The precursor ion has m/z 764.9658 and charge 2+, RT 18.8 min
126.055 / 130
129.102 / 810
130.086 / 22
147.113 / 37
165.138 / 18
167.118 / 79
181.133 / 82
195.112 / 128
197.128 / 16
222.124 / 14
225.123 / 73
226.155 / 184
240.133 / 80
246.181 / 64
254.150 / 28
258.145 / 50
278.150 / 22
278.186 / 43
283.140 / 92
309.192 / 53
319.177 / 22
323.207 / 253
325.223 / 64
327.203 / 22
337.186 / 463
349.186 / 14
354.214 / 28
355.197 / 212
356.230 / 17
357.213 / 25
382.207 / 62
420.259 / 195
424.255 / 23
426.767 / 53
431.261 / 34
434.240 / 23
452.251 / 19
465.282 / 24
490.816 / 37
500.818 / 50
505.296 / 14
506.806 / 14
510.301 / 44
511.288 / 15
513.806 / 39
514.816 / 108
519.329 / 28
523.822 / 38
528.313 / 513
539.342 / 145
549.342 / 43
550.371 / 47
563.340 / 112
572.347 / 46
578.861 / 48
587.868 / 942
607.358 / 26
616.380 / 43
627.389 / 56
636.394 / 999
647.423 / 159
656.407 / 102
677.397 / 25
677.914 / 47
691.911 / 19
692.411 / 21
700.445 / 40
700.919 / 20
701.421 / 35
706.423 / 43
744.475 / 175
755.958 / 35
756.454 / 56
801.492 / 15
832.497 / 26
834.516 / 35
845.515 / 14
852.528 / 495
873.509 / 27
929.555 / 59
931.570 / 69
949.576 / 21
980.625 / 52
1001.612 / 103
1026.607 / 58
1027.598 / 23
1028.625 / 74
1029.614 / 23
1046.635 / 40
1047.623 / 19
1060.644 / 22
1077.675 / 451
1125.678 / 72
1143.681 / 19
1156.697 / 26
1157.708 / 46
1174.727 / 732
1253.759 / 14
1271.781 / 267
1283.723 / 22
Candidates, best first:
  [+42.0106]-SKPPPKPVKPGQVK, confident, 99%
Mods: acetylation on the N-terminus | Share of listed intensity explained: 80%
Interpreted peaks: 129.10 is y1-18, 130.09 is y1-17, 147.11 is y1, 167.12 is int. PP-28, 195.11 is int. PP, 197.13 is int. PV, 226.16 is int. KP, 240.13 is b2-18, 246.18 is y2, 258.15 is b2, 283.14 is int. PGQ, 323.21 is int. KPP, 325.22 is int. KPV, 327.20 is a3, 337.19 is b3-18, 355.20 is b3, 356.23 is y3-18, 357.21 is y3-17, 382.21 is int. PGQV, 420.26 is int. KPPP, 424.26 is a4, 426.77 is y8(2+), 431.26 is y4, 434.24 is b4-18, 452.25 is b4, 490.82 is y9(2+), 511.29 is y5-17, 519.33 is int. PPKPV, 528.31 is y5, 539.34 is y10(2+), 550.37 is int. PKPVK, 587.87 is y11(2+), 607.36 is int. PVKPGQ, 616.38 is int. PPPKPV, 636.39 is y12(2+), 647.42 is int. PPKPVK, 656.41 is y6, 677.40 is b6, 691.91 is b13(2+), 692.41 is b13(2+)+i, 700.45 is y13(2+), 755.96 is precursor-18(2+), 756.45 is precursor-17(2+), 852.53 is y8, 980.63 is y9, 1001.61 is b9, 1060.64 is y10-17, 1077.68 is y10, 1157.71 is y11-17, 1174.73 is y11, 1271.78 is y12

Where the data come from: The sample was sourced from Homo sapiens. Sample details: clinical group: histologically normal; time: adult; material: CD8+ T cells; extract: basic reversed-phase peptide fractionation; method: basic reversed-phase fractionation, LTQ Orbitrap Elite; fraction: 21. The peptides come from proteins digested with trypsin. Fragmentation: HCD.